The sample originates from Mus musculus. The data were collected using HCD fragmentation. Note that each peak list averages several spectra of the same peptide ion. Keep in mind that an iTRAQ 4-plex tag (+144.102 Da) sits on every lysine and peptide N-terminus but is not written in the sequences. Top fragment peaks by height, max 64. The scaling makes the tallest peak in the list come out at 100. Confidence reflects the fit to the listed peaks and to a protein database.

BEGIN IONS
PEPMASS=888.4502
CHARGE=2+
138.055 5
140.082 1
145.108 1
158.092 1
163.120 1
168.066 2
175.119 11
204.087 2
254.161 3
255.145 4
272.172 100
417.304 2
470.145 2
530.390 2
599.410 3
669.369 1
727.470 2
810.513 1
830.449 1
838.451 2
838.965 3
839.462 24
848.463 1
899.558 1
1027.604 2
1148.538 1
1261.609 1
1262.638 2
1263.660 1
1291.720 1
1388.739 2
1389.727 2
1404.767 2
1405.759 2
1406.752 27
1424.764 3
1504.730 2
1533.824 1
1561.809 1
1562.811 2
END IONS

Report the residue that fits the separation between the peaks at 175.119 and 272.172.
The peaks are 97.053 apart, matching proline (P) with residue mass 97.053.

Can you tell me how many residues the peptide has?
Length: 12 residues.

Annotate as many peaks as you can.
mz,ion
175.119,y1 +R
272.172,y2 +P
417.304,b1 +K
530.390,b2 +I
1504.730,b10
158.092,y1-NH3
254.161,y2-H2O
255.145,y2-NH3
1148.538,y10-H3PO4
1261.609,y11-H3PO4
599.410,b3-H3PO4
727.470,b4-H3PO4
899.558,b6-H3PO4
1291.720,b9-H3PO4
1406.752,b10-H3PO4
839.462,precursor-H3PO4^2
145.108,cleaved tag

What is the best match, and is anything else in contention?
{"KIS(+79.97)QTAQTYDPR": "probable", "KISQT(+79.97)AQTYDPR": "outside chance"}
These differ only in where the modification sits.